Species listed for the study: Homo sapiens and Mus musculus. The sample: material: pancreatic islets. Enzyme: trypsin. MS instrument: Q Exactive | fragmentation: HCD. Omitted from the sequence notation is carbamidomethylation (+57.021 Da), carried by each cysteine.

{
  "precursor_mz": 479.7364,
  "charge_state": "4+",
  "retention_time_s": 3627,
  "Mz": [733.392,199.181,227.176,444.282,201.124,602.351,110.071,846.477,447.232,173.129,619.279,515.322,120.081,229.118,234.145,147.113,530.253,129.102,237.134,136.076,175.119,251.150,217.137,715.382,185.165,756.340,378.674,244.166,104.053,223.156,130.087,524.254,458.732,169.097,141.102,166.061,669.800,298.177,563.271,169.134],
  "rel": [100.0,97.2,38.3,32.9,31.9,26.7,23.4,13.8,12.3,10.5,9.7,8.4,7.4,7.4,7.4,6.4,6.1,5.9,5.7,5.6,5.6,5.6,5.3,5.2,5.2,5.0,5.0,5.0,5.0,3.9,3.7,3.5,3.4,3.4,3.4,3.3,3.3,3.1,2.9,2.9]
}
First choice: DLVHLSHNMLHGDGTNR (prob. 0.99)
Modifications: none | Chemical formula: C79H126N28O26S | Calculated mass: 1914.9119 Da | Error: +2.4 ppm | Share of listed intensity explained: 23% | Cleavages seen: 9 of 16 | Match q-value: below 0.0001 | Source protein: Carnitine O-palmitoyltransferase 2, mitochondrial (CPT2, P23786) | Residues: 334-350 | Neutral mass: 1914.916 Da | Order not shown by the fragments: D1-L2, H4-L5, S6-N8, G12-D13, G14-N16
Ions assigned: a2+ 201.124 | immonium H 110.071 | y4+ 447.232 | y6+ 619.279 | b2+ 229.118 | y14+++ 530.253 | y1+ 175.119 | y7+ 756.340 | y7++ 378.674 | immonium M 104.053 | b9++ 524.254 | b8++ 458.732 | y12++ 669.800 | y15+++ 563.271